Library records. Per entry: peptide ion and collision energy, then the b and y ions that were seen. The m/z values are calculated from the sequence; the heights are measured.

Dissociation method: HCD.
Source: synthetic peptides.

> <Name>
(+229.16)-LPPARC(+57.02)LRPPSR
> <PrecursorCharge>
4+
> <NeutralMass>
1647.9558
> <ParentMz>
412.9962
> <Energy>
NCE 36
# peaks
1) 175.119 260 (y1)
2) 228.632 70 (y4++)
3) 262.151 40 (y2)
4) 306.682 10 (y5++)
5) 343.254 999 (b1)
6) 359.204 190 (y3)
7) 363.224 40 (y6++)
8) 382.753 70 (b5++)
9) 398.576 80 (b8+++)
10) 403.893 20 (y10+++)
11) 436.244 340 (y11+++)
12) 440.307 40 (b2)
13) 443.240 80 (y7++)
14) 456.257 380 (y4)
15) 462.768 80 (b6++)
16) 463.278 40 (b10+++)
17) 492.289 40 (b11+++)
18) 519.310 50 (b7++)
19) 605.335 30 (y10++)
20) 608.397 20 (b4)
21) 612.358 10 (y5)
22) 653.862 50 (y11++)
23) 694.413 20 (b10++)

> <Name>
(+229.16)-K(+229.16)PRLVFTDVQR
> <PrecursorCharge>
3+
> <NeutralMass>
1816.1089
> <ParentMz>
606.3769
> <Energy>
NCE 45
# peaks
1) 175.119 999 (y1)
2) 294.218 50 (b1++)
3) 303.178 90 (y2)
4) 402.246 679 (y3)
5) 420.795 80 (b3++)
6) 477.337 20 (b4++)
7) 517.273 60 (y4)
8) 526.871 40 (b5++)
9) 587.428 150 (b1)
10) 615.851 30 (y10++)
11) 618.321 60 (y5)
12) 650.929 40 (b7++)
13) 708.442 519 (b8++)
14) 765.389 90 (y6)
15) 822.006 50 (b10++)
16) 864.457 60 (y7)
17) 977.541 90 (y8)
18) 1415.877 40 (b8)

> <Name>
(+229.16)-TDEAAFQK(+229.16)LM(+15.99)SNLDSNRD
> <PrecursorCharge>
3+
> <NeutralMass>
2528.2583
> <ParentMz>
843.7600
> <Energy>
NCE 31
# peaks
1) 290.146 30 (y2)
2) 331.218 90 (b1)
3) 404.189 40 (y3)
4) 446.245 380 (b2)
5) 491.221 999 (y4)
6) 575.287 150 (b3)
7) 606.248 50 (y5)
8) 646.325 80 (b4)
9) 675.377 370 (b8++)
10) 717.362 130 (b5)
11) 719.332 40 (y6)
12) 731.919 330 (b9++)
13) 769.396 50 (y11++)
14) 805.437 390 (b10++)
15) 833.375 110 (y7)
16) 848.953 30 (b11++)
17) 864.430 70 (b6)
18) 905.974 60 (b12++)
19) 906.959 50 (y13++)
20) 920.407 100 (y8)
21) 942.478 20 (y14++)
22) 962.516 50 (b13++)
23) 977.996 40 (y15++)
24) 992.489 50 (b7)
25) 1020.030 240 (b14++)
26) 1042.518 70 (y16++)
27) 1067.442 30 (y9)
28) 1100.031 40 (y17++)
29) 1120.567 30 (b16++)

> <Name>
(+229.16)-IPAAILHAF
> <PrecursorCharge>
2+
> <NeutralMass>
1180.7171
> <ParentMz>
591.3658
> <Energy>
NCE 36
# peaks
1) 166.086 20 (y1)
2) 237.123 20 (y2)
3) 343.254 430 (b1)
4) 374.182 190 (y3)
5) 473.308 120 (b7++)
6) 487.266 30 (y4)
7) 508.826 40 (b8++)
8) 511.344 90 (b3)
9) 582.381 699 (b4)
10) 695.465 999 (b5)
11) 808.549 979 (b6)
12) 839.477 30 (y8)

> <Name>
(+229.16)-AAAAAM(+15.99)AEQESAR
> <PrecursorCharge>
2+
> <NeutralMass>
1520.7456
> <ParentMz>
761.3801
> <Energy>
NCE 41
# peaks
1) 175.119 859 (y1)
2) 246.156 200 (y2)
3) 301.207 999 (b1)
4) 333.188 599 (y3)
5) 372.244 889 (b2)
6) 443.282 879 (b3)
7) 462.231 110 (y4)
8) 514.319 889 (b4)
9) 585.356 879 (b5)
10) 590.289 509 (y5)
11) 719.332 110 (y6)
12) 732.391 90 (b6)
13) 790.369 350 (y7)
14) 803.428 40 (b7)
15) 932.471 40 (b8)